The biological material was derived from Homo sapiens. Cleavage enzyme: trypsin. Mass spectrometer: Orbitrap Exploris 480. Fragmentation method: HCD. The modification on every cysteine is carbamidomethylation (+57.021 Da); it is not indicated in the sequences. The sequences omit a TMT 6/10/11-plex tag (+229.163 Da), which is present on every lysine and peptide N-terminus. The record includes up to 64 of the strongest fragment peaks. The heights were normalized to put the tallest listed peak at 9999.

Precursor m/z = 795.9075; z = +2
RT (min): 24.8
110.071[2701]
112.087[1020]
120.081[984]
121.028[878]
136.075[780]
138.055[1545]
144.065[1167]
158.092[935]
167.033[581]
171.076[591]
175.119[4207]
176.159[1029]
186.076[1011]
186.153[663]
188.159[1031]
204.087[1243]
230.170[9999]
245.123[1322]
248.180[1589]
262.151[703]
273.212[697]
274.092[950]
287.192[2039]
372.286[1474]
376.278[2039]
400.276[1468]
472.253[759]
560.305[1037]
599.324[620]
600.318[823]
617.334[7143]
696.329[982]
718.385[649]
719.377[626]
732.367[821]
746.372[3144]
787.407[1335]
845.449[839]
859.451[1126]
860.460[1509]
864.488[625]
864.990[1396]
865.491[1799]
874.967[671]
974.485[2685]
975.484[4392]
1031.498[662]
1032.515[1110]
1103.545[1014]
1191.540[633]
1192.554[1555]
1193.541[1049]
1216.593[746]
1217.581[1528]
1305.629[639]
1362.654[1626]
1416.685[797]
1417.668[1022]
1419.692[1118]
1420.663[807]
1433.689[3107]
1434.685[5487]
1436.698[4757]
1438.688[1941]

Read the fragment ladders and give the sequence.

With a charge of 2+, the precursor at m/z 795.9075 amounts to 1589.800 Da as a neutral molecule.

Here is the y series, read from the C-terminus and starting from water plus a proton (19.018):
y1 175.119: +156.101 = R
y2 262.151: +87.032 = S
y(n) 732.367: +470.216 = an unresolved gap
y(n) 845.449: +113.082 = L/I
y(n) 1031.498: +186.049 = a gap consistent with A + D, or E + G
y(n) 1191.540: +160.042 = C(+57.02)
Taking the last y ion from MH+ leaves 399.27 = a gap consistent with A + V, or G + L/I, after taking off the terminal +229.16

For the b series, read from the N-terminus and start from a proton (1.007):
b1 287.192: +286.185 = G with the terminal +229.16
b2 400.276: +113.084 = L/I
b3 560.305: +160.029 = C(+57.02)
b4 617.334: +57.029 = G
b5 746.372: +129.038 = E
b6 859.451: +113.079 = L/I
b7 974.485: +115.034 = D
b9 1216.593: +242.108 = a gap consistent with E + L/I, or N + Q
The gap from the last b ion to the whole peptide (MH+, less water) is 356.20, which corresponds to an unresolved gap

From b 1216.593, y 262.151 and the neutral mass: 113.07 = L/I

What the steps support is GLCGELD{242.108}LSR; they leave the rest open. Any L could be I.

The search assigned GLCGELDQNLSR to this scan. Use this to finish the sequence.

QN weighs 242.102, for the gap of 242.108.
The whole peptide comes to 1589.803 Da, against 1589.800 measured.

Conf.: secure, 99%
Fragment annotation: y_1 +R at 175.12; y_2 +S at 262.15; y_6 at 732.37; y_7 +L at 845.45; y_9 +GE at 1031.50; y_10 +C at 1191.54; b_1 +G at 287.19; b_2 +L at 400.28; b_3 +C at 560.31; b_4 +G at 617.33; b_5 +E at 746.37; b_6 +L at 859.45; b_7 +D at 974.49; b_9 +QN at 1216.59; b_11 +LS at 1416.69; y_1-17 at 158.09; y_2-17 at 245.12; y_4-17 at 472.25; y_5-17 at 600.32; b_4-18 at 599.32; a_2 at 372.29; parent-17^2+ at 787.41; imm(R-17) at 112.09; tag ion at 230.17